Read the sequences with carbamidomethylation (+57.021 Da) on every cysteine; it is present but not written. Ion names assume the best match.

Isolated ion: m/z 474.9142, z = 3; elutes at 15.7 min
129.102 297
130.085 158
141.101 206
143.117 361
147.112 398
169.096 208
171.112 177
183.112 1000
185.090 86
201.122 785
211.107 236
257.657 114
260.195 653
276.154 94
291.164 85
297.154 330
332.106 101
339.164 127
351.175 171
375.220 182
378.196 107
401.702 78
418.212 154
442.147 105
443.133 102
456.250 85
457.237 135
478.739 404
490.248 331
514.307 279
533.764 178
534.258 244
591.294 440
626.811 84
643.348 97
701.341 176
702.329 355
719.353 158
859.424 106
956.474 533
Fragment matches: 147.112 = y1, 514.307 = y5, 257.657 = y5(2+), 643.348 = y6, 859.424 = y8, 956.474 = y9, 478.739 = y9(2+), 626.811 = y12(2+), 418.212 = y12(3+), 171.112 = b2, 129.102 = y1-H2O, 130.085 = y1-NH3, 533.764 = y10-H2O(2+), 534.258 = y10-NH3(2+), 143.117 = a2, 297.154 = int(PAQ)
Putative peptide: VAPAQPSEEGPGRK, fairly confident
Elemental formula: C60H99N19O21 | Mass error: -3.9 ppm | Cleavages seen: 6 of 13 | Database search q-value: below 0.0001 | Measured neutral mass: 1421.721 Da | Residues the ladder does not order: V1-A2, P3-Q5, S7-E8, G10-R13

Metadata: The analysed material came from Homo sapiens. The sample: strain: A549; material: cell lysate immunoprecipitate; extract: anti-FLAG immunoprecipitation. Protein cleavage by trypsin. The spectra come from Orbitrap Exploris 480, and fragmentation was by HCD.